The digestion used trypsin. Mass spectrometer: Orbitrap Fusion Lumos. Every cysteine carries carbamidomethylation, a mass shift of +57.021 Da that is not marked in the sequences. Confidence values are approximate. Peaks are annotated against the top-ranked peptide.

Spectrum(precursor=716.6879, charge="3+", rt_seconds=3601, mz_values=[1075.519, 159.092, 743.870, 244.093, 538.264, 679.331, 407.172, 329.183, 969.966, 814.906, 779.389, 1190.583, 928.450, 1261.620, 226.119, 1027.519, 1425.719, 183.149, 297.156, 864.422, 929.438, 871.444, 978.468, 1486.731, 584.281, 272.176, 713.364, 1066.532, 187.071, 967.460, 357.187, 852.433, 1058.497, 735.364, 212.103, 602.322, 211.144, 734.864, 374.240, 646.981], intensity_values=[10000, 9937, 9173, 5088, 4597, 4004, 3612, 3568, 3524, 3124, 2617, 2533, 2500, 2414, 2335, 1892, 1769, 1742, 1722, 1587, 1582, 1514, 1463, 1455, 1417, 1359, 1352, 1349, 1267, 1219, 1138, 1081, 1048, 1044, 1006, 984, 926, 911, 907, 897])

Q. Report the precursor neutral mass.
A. The expression (m/z − 1.00728) × 3 evaluates to 2147.042 Da.

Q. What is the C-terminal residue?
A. That is lysine (K).

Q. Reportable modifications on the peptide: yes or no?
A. No modifications to list.

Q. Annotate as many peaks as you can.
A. 159.092 [imm W], 743.870 [y_13^2+], 407.172 [b_3], 814.906 [y_15^2+], 779.389 [y_14^2+], 1190.583 [y_10], 928.450 [y_8], 1261.620 [y_11], 226.119 [internal-PQ], 1027.519 [y_9], 297.156 [internal-APQ], 871.444 [y_16^2+], 1486.731 [y_13], 584.281 [y_5], 735.364 [y_13-18^2+ iso1], 734.864 [y_13-18^2+]

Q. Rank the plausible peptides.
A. YGWLAAPQAYVSEKHEGNK [99%]
Further peaks fit a co-eluting peptide: GEGLPNFDNNNIK/2 at m/z 716.35, with 187.071 [b_2], 244.093 [b_3], 374.240 [y_3], 864.422 [y_7], 978.468 [y_8], 1075.519 [y_9]